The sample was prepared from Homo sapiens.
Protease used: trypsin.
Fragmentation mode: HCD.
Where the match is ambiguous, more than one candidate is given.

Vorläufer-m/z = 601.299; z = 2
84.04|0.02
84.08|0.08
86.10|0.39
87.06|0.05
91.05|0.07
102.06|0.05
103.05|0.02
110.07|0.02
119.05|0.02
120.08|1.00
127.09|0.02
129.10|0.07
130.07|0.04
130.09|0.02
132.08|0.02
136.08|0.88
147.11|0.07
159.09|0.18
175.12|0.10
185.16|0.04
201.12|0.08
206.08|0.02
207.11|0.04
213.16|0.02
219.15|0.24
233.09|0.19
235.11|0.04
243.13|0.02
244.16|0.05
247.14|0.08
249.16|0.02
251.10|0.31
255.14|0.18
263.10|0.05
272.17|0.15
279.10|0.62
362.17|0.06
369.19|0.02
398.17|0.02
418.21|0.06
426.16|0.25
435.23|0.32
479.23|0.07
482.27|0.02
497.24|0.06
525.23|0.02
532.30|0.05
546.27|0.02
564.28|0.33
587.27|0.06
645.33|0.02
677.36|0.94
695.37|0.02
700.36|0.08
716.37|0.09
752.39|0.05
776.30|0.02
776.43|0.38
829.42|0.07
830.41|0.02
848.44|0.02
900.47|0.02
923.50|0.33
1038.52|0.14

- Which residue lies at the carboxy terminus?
  That is arginine (R).

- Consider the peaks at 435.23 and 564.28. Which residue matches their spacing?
  Gap 129.05: glutamate (E), residue mass 129.04.

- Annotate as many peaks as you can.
  y1: 175.12
y2: 272.17
y3: 435.23
y4: 564.28
y5: 677.36
y6: 776.43
y7: 923.50
y8: 1038.52
b2: 279.10
b3: 426.16
b4: 525.23
y2-NH3: 255.14
y3-NH3: 418.21
y4-H2O: 546.27
a2: 251.10
a3: 398.17
a4: 497.24
VL-CO internal: 185.16
VL internal: 213.16
FV-CO internal: 219.15
DF-CO internal: 235.11
LE internal: 243.13
FV internal: 247.14
DF internal: 263.10
DFV internal: 362.17
immonium E-H2O: 84.04
immonium L/I: 86.10
immonium E: 102.06
immonium F: 120.08
immonium Y: 136.08

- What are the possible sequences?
  YDFVLEYPR - almost certain
Probable second peptide in the scan: RPDLYALAM(ox)GYSGQLK, charge 3, m/z 600.31; its peaks: y1 147.11, b3 369.19, b4 482.27, y5 532.30, b5 645.33, y6 695.37, b6 716.37, y7 752.39